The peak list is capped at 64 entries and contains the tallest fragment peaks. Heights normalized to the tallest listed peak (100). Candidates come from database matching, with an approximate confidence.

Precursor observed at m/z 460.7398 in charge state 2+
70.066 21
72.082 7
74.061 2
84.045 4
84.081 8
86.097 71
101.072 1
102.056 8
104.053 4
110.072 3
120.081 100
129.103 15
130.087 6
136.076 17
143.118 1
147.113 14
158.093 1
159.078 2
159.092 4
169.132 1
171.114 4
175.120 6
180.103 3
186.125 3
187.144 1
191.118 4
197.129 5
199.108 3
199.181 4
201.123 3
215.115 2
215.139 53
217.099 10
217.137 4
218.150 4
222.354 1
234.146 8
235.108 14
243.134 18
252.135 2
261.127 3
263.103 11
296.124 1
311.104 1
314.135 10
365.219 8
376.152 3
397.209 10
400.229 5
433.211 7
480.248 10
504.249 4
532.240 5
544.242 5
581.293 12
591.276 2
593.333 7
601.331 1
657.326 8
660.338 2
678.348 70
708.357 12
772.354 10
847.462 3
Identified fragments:
ion	m/z
y(1)	147.113
y(2)	218.150
y(3)	365.219
y(4)	480.248
y(5)	581.293
y(6)	678.348
b(2)	243.134
y(1)-H2O	129.103
y(1)-NH3	130.087
y(2)-NH3	201.123
y(6)-H2O	660.338
a(2)	215.139
int. PT-CO	171.114
int. PT	199.108
int. DF-CO	235.108
int. DF	263.103
int. PTD-H2O	296.124
int. PTD	314.135
int. PTDFA	532.240
imm. P	70.066
imm. T	74.061
imm. E-H2O	84.045
imm. K-NH3	84.081
imm. L/I	86.097
imm. E	102.056
imm. F	120.081
Peptide: LEPTDFAK (firm)
Mods: none
Elemental formula: C42H65N9O14
Precursor mass error: -0.1 ppm
Intensity explained: 73%
Bonds covered: 6 of 7
Source protein: Pyruvate carboxylase (SMACR_05967, A0A8S8ZUM7)
Position in protein: 952-959
Measured neutral mass: 919.465 Da
Termini: one end was not made by the enzyme

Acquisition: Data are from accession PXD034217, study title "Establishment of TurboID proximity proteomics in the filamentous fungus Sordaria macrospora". The biological source of the sample is Sordaria macrospora. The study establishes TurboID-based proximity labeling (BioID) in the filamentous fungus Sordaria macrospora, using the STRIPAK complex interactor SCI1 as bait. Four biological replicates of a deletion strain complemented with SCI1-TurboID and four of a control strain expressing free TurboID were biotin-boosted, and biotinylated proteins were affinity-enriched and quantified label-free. The sample: material: mycelium; medium: Sordaria Westergaard's medium with 50 nM biotin and 40 mg/L arginine; time: 4 days growth; treatment: biotin boost 10 µM, 30 min; extract: biotin affinity purification (Strep-Tactin). Proteins were cut into peptides with trypsin. Which instrument? Q Exactive HF. Fragment m/z values are singly charged equivalents where a charge could be assigned, and as recorded otherwise.